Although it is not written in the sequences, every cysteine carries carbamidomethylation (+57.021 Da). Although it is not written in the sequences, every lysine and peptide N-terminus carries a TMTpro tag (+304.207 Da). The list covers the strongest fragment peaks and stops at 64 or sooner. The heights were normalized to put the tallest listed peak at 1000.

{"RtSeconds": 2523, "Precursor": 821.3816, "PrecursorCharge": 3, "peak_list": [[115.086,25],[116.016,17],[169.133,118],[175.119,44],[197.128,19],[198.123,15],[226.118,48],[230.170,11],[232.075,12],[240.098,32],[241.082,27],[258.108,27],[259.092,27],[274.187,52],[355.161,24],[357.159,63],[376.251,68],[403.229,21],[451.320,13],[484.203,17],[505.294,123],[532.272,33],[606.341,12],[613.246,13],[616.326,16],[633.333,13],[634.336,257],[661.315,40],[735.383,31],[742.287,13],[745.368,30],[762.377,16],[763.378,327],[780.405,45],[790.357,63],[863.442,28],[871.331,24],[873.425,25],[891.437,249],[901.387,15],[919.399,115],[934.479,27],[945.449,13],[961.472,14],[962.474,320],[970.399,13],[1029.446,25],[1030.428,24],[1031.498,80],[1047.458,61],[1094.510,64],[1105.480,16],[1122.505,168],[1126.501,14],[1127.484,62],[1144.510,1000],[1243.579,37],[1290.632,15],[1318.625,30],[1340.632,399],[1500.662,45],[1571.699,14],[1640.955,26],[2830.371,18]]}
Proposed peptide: AEEEQACPVPQEEEEEVR
How sure: 99%
Mods: only the fixed ones; Elemental formula: C95[13C]7H161N25[15N]2O41S; Calculated monoisotopic mass: 2461.1240 Da; Intensity explained: 93%; Protein's organism: Rattus norvegicus; Precursor neutral mass: 2461.123 Da; Order not shown by the fragments: none
Identified fragments:
- 175.119: y1 +R
- 274.187: y2 +V
- 403.229: y3 +E
- 532.272: y4 +E
- 661.315: y5 +E
- 790.357: y6 +E
- 919.399: y7 +E
- 1047.458: y8 +Q
- 1144.510: y9 +P
- 1243.579: y10 +V
- 1340.632: y11 +P
- 1500.662: y12 +C
- 1571.699: y13 +A
- 376.251: b1 +A
- 505.294: b2 +E
- 634.336: b3 +E
- 763.378: b4 +E
- 891.437: b5 +Q
- 962.474: b6 +A
- 1122.505: b7 +C
- 1318.625: b9 +PV
- 901.387: y7-H2O
- 1029.446: y8-H2O
- 1030.428: y8-NH3
- 1126.501: y9-H2O
- 1127.484: y9-NH3
- 616.326: b3-H2O
- 745.368: b4-H2O
- 873.425: b5-H2O
- 945.449: b6-NH3
- 1105.480: b7-NH3
- 606.341: a3
- 735.383: a4
- 863.442: a5
- 934.479: a6
- 1094.510: a7
- 1290.632: a9
- 169.133: int. PV-CO
- 197.128: int. PV
- 198.123: int. PQ-CO
- 226.118: int. PQ
- 232.075: int. AC
- 240.098: int. EQ-H2O
- 241.082: int. EE-H2O
- 258.108: int. EQ
- 259.092: int. EE
- 355.161: int. PQE
- 357.159: int. CPV
- 484.203: int. PQEE
- 613.246: int. PQEEE
- 742.287: int. PQEEEE

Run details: Sample organism: Rattus norvegicus. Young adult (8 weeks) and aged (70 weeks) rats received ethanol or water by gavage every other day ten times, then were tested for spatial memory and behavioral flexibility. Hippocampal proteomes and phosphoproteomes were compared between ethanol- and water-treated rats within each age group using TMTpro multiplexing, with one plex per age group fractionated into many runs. Sample details: material: hippocampus; time: aged (70 weeks old at start); tmt mix: ethanol gavage and water gavage rats; fraction: 17. Proteins were subjected to digestion with trypsin. Measured on Q Exactive HF.